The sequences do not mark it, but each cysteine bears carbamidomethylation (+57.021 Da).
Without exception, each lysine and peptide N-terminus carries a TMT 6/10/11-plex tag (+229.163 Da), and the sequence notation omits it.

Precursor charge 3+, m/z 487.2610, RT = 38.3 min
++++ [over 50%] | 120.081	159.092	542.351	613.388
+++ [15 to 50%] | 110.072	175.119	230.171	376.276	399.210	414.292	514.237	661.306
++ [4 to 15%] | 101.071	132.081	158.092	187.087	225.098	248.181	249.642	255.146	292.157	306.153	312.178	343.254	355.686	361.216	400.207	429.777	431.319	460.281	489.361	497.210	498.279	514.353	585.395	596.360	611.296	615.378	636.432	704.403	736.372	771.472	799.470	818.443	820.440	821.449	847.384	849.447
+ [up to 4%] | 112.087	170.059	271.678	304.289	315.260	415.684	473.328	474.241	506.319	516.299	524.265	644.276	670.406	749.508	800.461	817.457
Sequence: LAQAWFN(+0.98)SHR (confident)
Calculated mass: 1458.7571 Da
Error: +2.8 ppm
Explained intensity: 71%
Backbone bonds with an ion: 9 of 9
Organism: Rattus norvegicus
Observed mass: 1458.761 Da
Interpreted peaks: 159.09 = imm(W); 613.39 = b4; 542.35 = b3; 120.08 = imm(F); 514.24 = y4; 661.31 = y5; 399.21 = y3; 175.12 = y1; 110.07 = imm(H); 414.29 = b2; 230.17 = cleaved tag; 585.40 = a4; 343.25 = b1; 799.47 = b5; 847.38 = y6; 497.21 = y4-NH3; 101.07 = imm(Q); 771.47 = a5; 596.36 = b4-NH3; 312.18 = y2; 514.35 = a3; 158.09 = y1-NH3; 225.10 = int(SH); 112.09 = imm(R-NH3); 315.26 = a1; 415.68 = y6-NH3^2; 644.28 = y5-NH3

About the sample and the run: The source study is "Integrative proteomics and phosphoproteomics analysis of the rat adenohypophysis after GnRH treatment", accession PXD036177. Organism of origin: Rattus norvegicus. Sample details: material: adenohypophysis; multiplexed conditions: negative control and GnRH (gonadorelin) treated. The protease here was trypsin. Tandem mass spectra were obtained on Q Exactive HF by means of HCD fragmentation.